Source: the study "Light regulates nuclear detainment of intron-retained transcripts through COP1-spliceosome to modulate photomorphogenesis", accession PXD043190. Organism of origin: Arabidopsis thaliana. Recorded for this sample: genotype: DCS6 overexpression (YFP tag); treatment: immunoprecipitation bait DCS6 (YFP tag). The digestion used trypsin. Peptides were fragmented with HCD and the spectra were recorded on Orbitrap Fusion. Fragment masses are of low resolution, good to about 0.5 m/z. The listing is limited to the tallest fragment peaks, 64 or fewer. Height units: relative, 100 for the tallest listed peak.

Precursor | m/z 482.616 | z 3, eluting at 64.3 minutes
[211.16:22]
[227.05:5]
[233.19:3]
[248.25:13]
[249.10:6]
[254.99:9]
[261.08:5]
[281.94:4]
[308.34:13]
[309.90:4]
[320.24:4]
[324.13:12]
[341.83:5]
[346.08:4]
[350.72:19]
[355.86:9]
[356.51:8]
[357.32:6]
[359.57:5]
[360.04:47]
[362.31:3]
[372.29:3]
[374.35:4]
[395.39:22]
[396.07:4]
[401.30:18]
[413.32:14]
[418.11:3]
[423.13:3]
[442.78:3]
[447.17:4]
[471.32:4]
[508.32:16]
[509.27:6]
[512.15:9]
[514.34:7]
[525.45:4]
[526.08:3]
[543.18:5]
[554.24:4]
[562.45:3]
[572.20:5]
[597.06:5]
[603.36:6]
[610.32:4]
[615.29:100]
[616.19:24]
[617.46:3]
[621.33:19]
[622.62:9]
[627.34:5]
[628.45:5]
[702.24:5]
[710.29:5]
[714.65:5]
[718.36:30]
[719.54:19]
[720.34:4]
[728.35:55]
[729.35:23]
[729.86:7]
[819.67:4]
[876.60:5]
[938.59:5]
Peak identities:
- 248.25: y2
- 254.99: y4++
- 308.34: b5++
- 350.72: y6-H2O++
- 355.86: b6-H2O++
- 360.04: y6++
- 395.39: y3
- 413.32: b7++
- 508.32: y4
- 509.27: y4 isotope
- 603.36: y5-H2O
- 615.29: b5
- 616.19: b5 isotope
- 621.33: y5
- 718.36: y6
- 728.35: b6
- 729.35: b6 isotope
- 938.59: b8
Putative peptide: TLREDLPLLFTK (almost certain, 99%)
Modifications: none
Calculated monoisotopic mass: 1444.8290 Da
Measured neutral mass: 1444.826 Da
Stretches of unproven order: T1-D5, T11-K12